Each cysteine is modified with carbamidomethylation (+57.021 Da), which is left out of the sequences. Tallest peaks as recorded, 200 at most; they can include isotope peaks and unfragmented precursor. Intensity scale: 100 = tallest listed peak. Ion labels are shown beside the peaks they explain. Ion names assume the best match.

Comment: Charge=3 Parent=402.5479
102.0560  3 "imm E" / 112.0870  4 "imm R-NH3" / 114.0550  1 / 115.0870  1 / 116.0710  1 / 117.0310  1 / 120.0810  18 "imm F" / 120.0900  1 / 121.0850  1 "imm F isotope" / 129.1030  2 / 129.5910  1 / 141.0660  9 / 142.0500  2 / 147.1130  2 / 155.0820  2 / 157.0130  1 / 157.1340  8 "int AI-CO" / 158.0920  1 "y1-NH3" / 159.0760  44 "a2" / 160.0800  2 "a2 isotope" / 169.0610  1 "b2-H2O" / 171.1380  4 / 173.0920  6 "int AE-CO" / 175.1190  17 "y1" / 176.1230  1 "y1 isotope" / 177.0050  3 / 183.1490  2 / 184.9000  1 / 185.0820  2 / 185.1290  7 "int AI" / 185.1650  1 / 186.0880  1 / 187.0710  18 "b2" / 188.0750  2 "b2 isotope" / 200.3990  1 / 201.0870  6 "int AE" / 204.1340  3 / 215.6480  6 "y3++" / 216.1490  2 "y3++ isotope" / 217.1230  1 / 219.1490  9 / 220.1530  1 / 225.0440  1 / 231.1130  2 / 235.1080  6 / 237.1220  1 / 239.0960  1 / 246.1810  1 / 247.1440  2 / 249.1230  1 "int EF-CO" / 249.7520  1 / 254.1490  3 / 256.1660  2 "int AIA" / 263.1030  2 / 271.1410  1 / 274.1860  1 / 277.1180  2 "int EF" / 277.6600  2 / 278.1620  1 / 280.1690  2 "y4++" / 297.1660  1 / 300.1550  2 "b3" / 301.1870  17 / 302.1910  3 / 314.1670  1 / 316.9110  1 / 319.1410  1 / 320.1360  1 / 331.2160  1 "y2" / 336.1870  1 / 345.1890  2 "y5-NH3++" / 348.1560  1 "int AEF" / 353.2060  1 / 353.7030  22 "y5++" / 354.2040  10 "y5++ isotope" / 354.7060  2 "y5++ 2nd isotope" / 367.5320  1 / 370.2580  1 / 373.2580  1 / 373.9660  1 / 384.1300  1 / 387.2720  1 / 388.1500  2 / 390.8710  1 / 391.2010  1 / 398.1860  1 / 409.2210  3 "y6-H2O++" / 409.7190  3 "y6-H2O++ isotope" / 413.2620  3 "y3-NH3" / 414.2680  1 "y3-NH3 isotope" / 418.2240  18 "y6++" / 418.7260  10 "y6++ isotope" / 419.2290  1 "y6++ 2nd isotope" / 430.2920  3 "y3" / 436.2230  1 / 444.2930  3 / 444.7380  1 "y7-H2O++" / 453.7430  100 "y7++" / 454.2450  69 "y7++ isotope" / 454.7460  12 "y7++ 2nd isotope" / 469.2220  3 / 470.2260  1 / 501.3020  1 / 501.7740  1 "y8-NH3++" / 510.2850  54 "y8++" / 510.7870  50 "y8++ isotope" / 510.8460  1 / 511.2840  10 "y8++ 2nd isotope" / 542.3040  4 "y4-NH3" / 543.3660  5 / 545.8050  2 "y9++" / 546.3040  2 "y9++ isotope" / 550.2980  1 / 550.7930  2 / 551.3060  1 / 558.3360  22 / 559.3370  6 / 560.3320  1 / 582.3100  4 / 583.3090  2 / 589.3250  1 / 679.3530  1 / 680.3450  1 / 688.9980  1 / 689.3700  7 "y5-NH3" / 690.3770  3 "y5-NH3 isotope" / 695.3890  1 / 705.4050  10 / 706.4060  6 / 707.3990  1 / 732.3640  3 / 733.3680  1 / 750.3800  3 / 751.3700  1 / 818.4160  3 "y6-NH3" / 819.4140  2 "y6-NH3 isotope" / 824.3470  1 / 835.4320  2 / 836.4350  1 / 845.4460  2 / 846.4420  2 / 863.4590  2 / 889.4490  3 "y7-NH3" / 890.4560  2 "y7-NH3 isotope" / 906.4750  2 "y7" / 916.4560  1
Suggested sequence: DAIAEFEVRR [99%]
Modifications: none; Formula: C52H84N16O17; Theoretical neutral mass: 1204.6200 Da; Explained intensity: 73%; Bonds covered: 9 of 9; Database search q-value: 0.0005; From protein: Large ribosomal subunit protein bL9 (rplI, Q2SWJ6); Location: 42-51; Taxon: Burkholderia thailandensis; Residues whose order the peaks leave open: none

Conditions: Species listed for the study: Homo sapiens and Burkholderia thailandensis. Sample conditions: extract: total lysate (input); fraction: gel band 9. Cleavage enzyme: trypsin. Acquisition instrument: Q Exactive.